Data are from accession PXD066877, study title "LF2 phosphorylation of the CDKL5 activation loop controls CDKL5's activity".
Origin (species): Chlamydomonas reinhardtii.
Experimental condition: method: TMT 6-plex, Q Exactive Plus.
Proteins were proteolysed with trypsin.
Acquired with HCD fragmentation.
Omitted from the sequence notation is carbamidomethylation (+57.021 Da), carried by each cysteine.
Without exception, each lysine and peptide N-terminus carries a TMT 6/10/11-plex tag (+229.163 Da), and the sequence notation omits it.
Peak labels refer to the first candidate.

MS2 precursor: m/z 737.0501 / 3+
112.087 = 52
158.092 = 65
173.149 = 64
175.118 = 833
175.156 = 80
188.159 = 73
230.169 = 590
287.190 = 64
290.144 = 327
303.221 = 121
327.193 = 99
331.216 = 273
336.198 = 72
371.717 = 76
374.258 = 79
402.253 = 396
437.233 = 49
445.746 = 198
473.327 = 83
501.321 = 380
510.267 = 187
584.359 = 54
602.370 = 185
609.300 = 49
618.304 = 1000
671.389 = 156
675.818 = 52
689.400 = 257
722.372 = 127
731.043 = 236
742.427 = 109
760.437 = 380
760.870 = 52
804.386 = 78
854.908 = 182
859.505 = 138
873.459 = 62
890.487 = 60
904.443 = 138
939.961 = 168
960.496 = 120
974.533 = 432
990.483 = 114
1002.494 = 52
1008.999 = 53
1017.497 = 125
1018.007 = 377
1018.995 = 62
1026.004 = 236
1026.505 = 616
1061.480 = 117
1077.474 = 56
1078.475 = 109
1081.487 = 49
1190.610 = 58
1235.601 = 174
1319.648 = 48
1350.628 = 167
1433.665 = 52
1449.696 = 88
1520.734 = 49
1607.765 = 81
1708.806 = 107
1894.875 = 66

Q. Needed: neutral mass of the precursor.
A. 2208.128 Da, calculated as (m/z − 1.00728) × 3.

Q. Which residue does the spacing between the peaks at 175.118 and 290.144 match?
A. The gap amounts to 115.026; the matching residue is aspartate (D) at residue mass 115.027.

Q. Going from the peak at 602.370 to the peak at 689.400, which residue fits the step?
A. Difference 87.030, in line with serine (S) (residue mass 87.032).

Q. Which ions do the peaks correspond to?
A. 175.118 [y1 +R]; 290.144 [y2 +D]; 890.487 [y5 +NKE]; 445.746 [y5++]; 510.267 [y6++ +E]; 1235.601 [y8 +SE]; 618.304 [y8++]; 1350.628 [y9 +D]; 675.818 [y9++]; 1449.696 [y10 +V]; 1520.734 [y11 +A]; 760.870 [y11++]; 1607.765 [y12 +S]; 804.386 [y12++]; 1708.806 [y13 +T]; 854.908 [y13++]; 904.443 [y14++ +V]; 939.961 [y15++ +A]; 331.216 [b1 +T]; 402.253 [b2 +A]; 501.321 [b3 +V]; 602.370 [b4 +T]; 689.400 [b5 +S]; 760.437 [b6 +A]; 859.505 [b7 +V]; 974.533 [b8 +D]; 1190.610 [b10 +SE]; 1319.648 [b11 +E]; 960.496 [b14++ +NKE]; 1018.007 [b15++ +D]; 158.092 [y1-NH3]; 873.459 [y5-NH3]; 437.233 [y5-NH3++]; 1002.494 [y6-NH3]; 609.300 [y8-H2O++]; 584.359 [b4-H2O]; 671.389 [b5-H2O]; 742.427 [b6-H2O]; 1008.999 [b15-H2O++]; 303.221 [a1]; 374.258 [a2]; 473.327 [a3]; 731.043 [precursor-H2O+++]; 112.087 [imm R-NH3]; 230.169 [intact tag]

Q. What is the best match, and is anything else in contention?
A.
  TAVTSAVDSEENKEDR [0.99]

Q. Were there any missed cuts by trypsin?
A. The sequence shows 1: after K13.